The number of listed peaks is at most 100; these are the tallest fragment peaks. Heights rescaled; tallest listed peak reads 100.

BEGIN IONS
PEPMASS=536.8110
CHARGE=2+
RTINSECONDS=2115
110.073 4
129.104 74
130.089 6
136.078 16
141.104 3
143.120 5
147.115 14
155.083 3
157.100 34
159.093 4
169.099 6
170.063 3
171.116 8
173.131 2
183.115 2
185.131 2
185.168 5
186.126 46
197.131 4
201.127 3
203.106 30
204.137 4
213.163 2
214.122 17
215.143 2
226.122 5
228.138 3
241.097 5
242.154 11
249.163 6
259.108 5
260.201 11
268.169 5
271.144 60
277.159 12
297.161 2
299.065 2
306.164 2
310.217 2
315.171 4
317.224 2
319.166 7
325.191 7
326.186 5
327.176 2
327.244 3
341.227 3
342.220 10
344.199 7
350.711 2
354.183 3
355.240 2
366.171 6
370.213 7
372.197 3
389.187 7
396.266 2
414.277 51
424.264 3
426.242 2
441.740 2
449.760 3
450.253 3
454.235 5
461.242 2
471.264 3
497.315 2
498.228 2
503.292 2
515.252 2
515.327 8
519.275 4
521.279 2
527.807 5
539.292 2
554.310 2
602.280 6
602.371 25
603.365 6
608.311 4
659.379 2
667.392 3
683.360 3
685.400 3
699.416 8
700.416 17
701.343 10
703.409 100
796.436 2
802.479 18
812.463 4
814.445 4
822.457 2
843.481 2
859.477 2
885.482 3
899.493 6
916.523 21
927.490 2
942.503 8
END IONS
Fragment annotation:
ion	m/z
y1 +K	147.12
y2 +I	260.20
y3 +G	317.22
y4 +P	414.28
y5 +T	515.33
y7 +TS	703.41
y8 +V	802.48
y9 +N	916.52
b2 +GV	157.10
b3 +N	271.14
b4 +V	370.21
b5 +T	471.26
y1-NH3	130.09
y4-H2O	396.27
y5-H2O	497.32
y5-H2O++	249.16
y7-H2O	685.40
y9-NH3	899.49
y9-H2O++	449.76
y9-NH3++	450.25
b5-NH3	454.24
a2	129.10
a4	342.22
prec-H2O++	527.81
GI-CO internal	143.12
PG internal	155.08
GI internal	171.12
VT-CO internal	173.13
VT-H2O internal	183.12
VN-CO internal	186.13
VT internal	201.13
VN internal	214.12
PGI internal	268.17
NVT-H2O internal	297.16
NVT internal	315.17
Likeliest peptide: GVNVTSTPGIK
How sure: 0.99
Monoisotopic mass: 1071.5924 Da
Error: +14.0 ppm
Cleavages seen: 9 of 10

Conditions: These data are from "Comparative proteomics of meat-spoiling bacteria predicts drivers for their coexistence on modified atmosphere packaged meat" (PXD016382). The sample: material: bacterial cells; medium: meat simulation medium; time: exponential growth phase. Proteins were proteolysed with trypsin. Precursors were fragmented using HCD; instrument: Q Exactive HF-X.